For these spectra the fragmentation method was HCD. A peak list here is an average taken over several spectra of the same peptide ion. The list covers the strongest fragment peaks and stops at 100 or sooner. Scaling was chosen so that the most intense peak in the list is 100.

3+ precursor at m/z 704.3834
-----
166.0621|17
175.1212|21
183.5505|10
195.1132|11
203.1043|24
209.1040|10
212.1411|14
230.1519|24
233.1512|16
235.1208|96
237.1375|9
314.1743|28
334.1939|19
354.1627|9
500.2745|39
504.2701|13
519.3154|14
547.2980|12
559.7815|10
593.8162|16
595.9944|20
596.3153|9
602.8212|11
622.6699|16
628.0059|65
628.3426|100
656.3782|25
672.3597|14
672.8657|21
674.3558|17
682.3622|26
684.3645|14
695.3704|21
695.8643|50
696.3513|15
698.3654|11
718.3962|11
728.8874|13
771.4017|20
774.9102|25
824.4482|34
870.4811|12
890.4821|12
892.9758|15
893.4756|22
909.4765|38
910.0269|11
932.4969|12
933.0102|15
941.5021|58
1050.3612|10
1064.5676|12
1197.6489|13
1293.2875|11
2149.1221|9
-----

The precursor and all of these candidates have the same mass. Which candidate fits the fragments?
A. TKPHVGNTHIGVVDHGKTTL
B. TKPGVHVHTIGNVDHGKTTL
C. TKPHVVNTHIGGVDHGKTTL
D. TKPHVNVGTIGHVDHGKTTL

Choice D, TKPHVNVGTIGHVDHGKTTL.

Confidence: 0.99
Marked peaks: 212.14 b2-H2O, 230.15 b2, 233.15 y2, 334.19 y3, 504.27 y9^2, 519.32 y5, 547.30 internal-PHVNV, 628.01 y18^3, 628.34 y18^3 iso1, 656.38 y6, 771.40 y7, 774.91 y15^2, 824.45 y16^2, 870.48 y8, 892.98 y17^2, 893.48 y17^2 iso1, 932.50 y18-H2O^2, 933.01 y18-H2O^2 iso1, 941.50 y18^2, 1064.57 y10